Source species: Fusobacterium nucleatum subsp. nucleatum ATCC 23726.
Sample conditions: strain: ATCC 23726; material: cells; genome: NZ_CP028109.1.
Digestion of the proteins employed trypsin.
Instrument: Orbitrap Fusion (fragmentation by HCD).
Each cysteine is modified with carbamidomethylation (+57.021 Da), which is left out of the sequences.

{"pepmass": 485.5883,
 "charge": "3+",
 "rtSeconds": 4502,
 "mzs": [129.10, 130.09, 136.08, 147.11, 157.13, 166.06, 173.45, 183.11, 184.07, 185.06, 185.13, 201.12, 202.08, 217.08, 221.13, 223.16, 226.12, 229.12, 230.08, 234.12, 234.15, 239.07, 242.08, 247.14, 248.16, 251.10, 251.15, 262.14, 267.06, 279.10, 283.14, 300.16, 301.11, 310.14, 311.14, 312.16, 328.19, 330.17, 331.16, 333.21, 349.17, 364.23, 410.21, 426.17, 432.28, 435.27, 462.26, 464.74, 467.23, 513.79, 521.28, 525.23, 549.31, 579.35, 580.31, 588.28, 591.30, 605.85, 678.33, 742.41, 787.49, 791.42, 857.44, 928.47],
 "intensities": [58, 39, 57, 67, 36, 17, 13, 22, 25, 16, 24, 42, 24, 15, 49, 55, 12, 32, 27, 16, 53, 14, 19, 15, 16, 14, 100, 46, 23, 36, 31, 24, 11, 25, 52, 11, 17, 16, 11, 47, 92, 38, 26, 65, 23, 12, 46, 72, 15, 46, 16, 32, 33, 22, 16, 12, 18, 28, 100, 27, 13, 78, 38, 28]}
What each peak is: 129.10 y1-H2O+, 130.09 y1-NH3+, 147.11 y1+, 202.08 a2+, 230.08 b2+, 262.14 y2+, 300.16 DAL internal, 301.11 b3+, 312.16 ISE-H2O internal, 330.17 ISE internal, 331.16 y3-H2O+, 349.17 y3+, 364.23 LLH internal, 435.27 ALLH internal, 462.26 y4+, 464.74 y8++, 467.23 HISE internal, 521.28 y9++, 591.30 y5+, 678.33 y6+, 791.42 y7+, 928.47 y8+
Candidate: NDALLHISEISDK, secure
Modifications: none
Share of listed intensity explained: 40%
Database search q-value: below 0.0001
Protein: Tex-like protein N-terminal domain protein (HMPREF0397_1448, D5RE13)
Location: 673-685
Apparently also in the isolation window: IDYFVVSK, charge 2, m/z 485.77; its peaks: 229.12 b2+, 234.15 y2+, 333.21 y3+, 432.28 y4+, 579.35 y5+, 742.41 y6+, 857.44 y7+